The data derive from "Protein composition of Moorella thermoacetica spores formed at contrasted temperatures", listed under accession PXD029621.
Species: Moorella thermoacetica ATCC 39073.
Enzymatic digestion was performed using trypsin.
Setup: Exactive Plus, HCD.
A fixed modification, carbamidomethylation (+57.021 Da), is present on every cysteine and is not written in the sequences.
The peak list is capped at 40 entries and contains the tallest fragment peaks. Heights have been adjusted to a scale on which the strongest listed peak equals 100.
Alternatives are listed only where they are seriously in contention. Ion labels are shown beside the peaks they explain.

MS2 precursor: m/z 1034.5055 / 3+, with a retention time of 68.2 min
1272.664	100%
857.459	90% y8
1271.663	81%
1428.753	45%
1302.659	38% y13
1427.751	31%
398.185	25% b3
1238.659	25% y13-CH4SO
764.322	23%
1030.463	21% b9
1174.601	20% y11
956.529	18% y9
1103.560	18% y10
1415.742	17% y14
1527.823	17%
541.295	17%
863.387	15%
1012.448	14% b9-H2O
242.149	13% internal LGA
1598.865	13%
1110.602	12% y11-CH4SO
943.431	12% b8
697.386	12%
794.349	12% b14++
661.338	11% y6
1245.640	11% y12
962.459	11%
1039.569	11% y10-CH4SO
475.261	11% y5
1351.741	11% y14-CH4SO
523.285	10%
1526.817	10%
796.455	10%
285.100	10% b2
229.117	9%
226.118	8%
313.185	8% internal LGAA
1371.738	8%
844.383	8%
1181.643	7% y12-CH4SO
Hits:
1) M[Oxidation]HIPDGYLSPQTCAVLGAAM[Oxidation]VPVWGTAAR (99%)
Elemental formula: C136H213N37O40S3
Theoretical neutral mass: 3100.4933 Da
Precursor mass error: +0.5 ppm
Bond coverage: 14 of 28
Measured neutral mass: 3100.495 Da
Residues the ladder does not order: M1-H2, P4-L8, P10-A14, P22-V23, G25-R29
Likely co-fragmented peptide: EVLQAVGVPLVVVGCGDVEK [z=2] - b2 229.117, b5 541.295, b7 697.386, y7 764.322, b8 796.455, y8 863.387, y9 962.459, y12 1271.663, y14 1427.751, y15 1526.817